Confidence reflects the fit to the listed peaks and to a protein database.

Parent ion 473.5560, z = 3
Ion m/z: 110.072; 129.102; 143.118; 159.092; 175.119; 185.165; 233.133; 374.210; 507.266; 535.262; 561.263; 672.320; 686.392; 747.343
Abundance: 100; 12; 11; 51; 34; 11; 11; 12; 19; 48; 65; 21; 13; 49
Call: RGSSFHWGAEER (very likely, 90%)
Modified residues: none
Formula: C61H87N21O19
Matched intensity: 85%
Backbone bonds with an ion: 4 of 11
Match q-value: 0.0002
Protein: Carbamoyl phosphate synthase large chain (carB, A0AAJ5VEA5)
Precursor neutral mass: 1417.646 Da
Residues whose order the peaks leave open: R1-F5, G8-E11
Fragment ions: 110.072 imm. H | 159.092 imm. W | 175.119 y1+ | 507.266 a5+ | 535.262 b5+ | 561.263 y5+ | 672.320 b6+ | 747.343 y6+

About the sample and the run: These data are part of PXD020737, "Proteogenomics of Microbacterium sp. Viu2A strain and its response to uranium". Sample source (organism): Microbacterium sp. Sample conditions: strain: Viu2A. Cleaved with trypsin. The instrument used was Q Exactive HF.